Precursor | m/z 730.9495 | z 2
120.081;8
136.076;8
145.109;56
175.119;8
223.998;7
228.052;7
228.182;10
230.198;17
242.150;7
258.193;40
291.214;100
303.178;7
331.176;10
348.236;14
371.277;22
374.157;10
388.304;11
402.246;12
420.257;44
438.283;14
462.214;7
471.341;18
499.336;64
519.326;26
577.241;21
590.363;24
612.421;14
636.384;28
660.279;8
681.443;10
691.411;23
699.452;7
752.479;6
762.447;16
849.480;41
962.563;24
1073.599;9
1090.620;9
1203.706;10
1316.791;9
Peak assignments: 145.109 whole tag, 230.198 a1+, 242.150 internal LQ, 258.193 b1+, 291.214 y1+, 371.277 b2+, 402.246 y2-H2O+, 420.257 y2+, 471.341 a3+, 499.336 b3+, 519.326 y3+, 590.363 y4+, 612.421 b4+, 681.443 b5-H2O+, 691.411 y5+, 699.452 b5+, 752.479 b6-H2O+, 762.447 y6+, 849.480 y7+, 962.563 y8+, 1073.599 y9-NH3+, 1090.620 y9+, 1203.706 y10+
First choice: [iTRAQ4plex]-LLQLSATAVEK[iTRAQ4plex]
Probability correct: 0.99
Modifications: an iTRAQ 4-plex tag on the N-terminus and an iTRAQ 4-plex tag on K11
Elemental formula: C60[13C]6H117N15[15N]2O19
Calculated monoisotopic mass: 1459.8854 Da
Explained intensity: 76%
Bond coverage: 10 of 10
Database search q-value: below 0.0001
Organism: Mus musculus
Observed mass: 1459.884 Da
Residues the ladder does not order: none

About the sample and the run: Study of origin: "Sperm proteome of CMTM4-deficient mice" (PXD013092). Sample origin: Mus musculus. Recorded for this sample: material: sperm; itraq mix: Cmtm4 knockout and wild type. Digestion of the proteins employed trypsin. The peptides were measured on Q Exactive.